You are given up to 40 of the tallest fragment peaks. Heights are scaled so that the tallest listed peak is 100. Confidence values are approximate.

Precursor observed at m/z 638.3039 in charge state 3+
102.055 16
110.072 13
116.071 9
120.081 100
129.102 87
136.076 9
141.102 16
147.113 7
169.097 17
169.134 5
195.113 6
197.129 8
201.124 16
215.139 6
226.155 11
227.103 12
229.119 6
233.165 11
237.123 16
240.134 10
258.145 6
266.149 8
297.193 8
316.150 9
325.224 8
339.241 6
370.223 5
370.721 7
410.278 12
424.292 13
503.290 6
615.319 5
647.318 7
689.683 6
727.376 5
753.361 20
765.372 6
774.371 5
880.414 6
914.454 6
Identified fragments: 102.055: imm(E), 120.081: imm(F), 233.165: a2, 237.123: y2, 615.319: b6-NH3, 765.372: b16-H2O^2, 774.371: b16^2
Peptide candidates:
- FLKAGDSDGDGKIGADEFA (confidence 60%)

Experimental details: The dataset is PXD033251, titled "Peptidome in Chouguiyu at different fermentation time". The biological source of the sample is Siniperca chuatsi. Recorded for this sample: material: fermented fish (Chouguiyu); treatment: spontaneous fermentation; time: 8 days fermentation; extract: peptide extract (0.01 M HCl, ethanol deproteinised). The peptides were not produced by a protease digestion step. The measurements used Q Exactive HF as the mass spectrometer and HCD for fragmentation.